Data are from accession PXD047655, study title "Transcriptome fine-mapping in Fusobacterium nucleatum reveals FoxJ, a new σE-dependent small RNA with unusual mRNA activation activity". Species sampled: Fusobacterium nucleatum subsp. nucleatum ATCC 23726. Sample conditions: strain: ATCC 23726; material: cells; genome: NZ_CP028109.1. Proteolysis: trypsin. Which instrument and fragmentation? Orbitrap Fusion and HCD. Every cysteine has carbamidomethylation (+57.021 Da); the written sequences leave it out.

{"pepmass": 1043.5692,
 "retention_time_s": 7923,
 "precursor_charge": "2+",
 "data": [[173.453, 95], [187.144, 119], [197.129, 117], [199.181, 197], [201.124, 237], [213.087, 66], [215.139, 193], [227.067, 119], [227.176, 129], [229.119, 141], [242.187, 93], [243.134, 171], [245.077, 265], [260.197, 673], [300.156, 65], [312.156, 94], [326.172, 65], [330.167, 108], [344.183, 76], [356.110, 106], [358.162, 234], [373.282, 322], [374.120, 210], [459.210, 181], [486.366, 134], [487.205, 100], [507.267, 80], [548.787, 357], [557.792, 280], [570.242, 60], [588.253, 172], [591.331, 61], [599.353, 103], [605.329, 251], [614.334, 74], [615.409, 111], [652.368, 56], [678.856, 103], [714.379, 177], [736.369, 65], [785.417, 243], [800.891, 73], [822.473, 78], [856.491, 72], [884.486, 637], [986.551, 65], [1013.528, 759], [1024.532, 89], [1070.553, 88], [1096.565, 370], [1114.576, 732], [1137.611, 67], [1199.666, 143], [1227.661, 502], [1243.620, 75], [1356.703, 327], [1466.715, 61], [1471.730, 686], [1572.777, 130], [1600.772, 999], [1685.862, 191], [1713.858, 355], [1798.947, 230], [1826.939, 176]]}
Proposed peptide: DITLRDAVETIEDEIIIK
P(correct): 99%
Modifications: none
Chemical formula: C91H156N22O33
Theoretical neutral mass: 2085.1205 Da
Mass error: +1.6 ppm
Explained intensity: 88%
Bonds covered: 14 of 17
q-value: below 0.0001
Taxon: Fusobacterium nucleatum
Observed mass: 2085.124 Da
What each peak is: 260.197 = y2 | 373.282 = y3 | 486.366 = y4 | 615.409 = y5 | 229.119 = b2 | 330.167 = b3 | 599.353 = b5 | 714.379 = b6 | 785.417 = b7 | 884.486 = b8 | 1013.528 = b9 | 507.267 = b9^2+ | 1114.576 = b10 | 557.792 = b10^2+ | 1227.661 = b11 | 614.334 = b11^2+ | 1356.703 = b12 | 678.856 = b12^2+ | 1471.730 = b13 | 736.369 = b13^2+ | 1600.772 = b14 | 800.891 = b14^2+ | 1713.858 = b15 | 1826.939 = b16 | 242.187 = y2-H2O | 312.156 = b3-H2O | 1096.565 = b10-H2O | 548.787 = b10-H2O^2+ | 605.329 = b11-H2O^2+ | 201.124 = a2 | 856.491 = a8 | 1199.666 = a11 | 1572.777 = a14 | 1685.862 = a15 | 1798.947 = a16 | 199.181 = internal II-CO | 227.067 = internal ED-H2O | 227.176 = internal II | 243.134 = internal IE | 245.077 = internal ED | 300.156 = internal AVE | 356.110 = internal EDE-H2O | 358.162 = internal IED | 374.120 = internal EDE | 459.210 = internal TIED | 487.205 = internal IEDE
Looks chimeric with: ITEALEIQHTTNDLIEGILSNGLYQTIK/3 at m/z 1043.22, with 215.139 = b2 | 344.183 = b3 | 652.368 = y5 | 822.473 = y7 | 1466.715 = b13